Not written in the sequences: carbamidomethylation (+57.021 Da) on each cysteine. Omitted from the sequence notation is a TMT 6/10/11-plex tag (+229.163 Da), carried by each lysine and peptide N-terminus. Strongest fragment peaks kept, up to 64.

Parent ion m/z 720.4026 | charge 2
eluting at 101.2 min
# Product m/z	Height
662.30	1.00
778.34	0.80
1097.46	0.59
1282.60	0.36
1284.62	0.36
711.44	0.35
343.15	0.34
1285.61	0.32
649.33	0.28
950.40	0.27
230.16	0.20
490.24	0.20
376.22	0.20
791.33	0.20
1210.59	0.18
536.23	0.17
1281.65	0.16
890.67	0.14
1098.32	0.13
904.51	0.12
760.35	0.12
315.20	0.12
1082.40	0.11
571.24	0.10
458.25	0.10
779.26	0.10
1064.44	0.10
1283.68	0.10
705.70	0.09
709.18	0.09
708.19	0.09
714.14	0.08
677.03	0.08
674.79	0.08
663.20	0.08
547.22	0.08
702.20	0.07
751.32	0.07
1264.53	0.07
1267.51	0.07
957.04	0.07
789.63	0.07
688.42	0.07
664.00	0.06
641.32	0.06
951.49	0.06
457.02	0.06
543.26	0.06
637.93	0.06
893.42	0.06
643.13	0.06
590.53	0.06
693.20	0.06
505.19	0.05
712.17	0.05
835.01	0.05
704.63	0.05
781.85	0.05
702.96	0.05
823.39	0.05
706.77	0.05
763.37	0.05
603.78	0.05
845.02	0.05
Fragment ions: 315.20: a1, 343.15: b1, 376.22: y1, 490.24: b2, 536.23: y2, 547.22: b3, 649.33: y3, 662.30: b4, 663.20: b4 M+1, 711.44: precursor-18^2, 760.35: y4-18, 763.37: a5, 778.34: y4, 779.26: y4 M+1, 791.33: b5, 893.42: y5, 904.51: b6, 950.40: y6, 951.49: y6 M+1, 1064.44: b7, 1097.46: y7, 1098.32: y7 M+1
Sequence: LFGDELCK (prob. 99%)
Elemental formula: C59[13C]8H108N12[15N]2O18S
Calculated mass: 1438.7896 Da
Error: +0.7 ppm
Intensity explained: 57%
Bonds covered: 7 of 7
Protein: Albumin (ALB, P02769)
Species: Bos taurus
Precursor neutral mass: 1438.791 Da
Peptide ends: one end was not made by the enzyme

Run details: Species: Homo sapiens. Proteins were digested with trypsin. MS2 spectra: CID, acquired on Orbitrap Fusion. The fragment scans are low resolution (about ±0.5 m/z).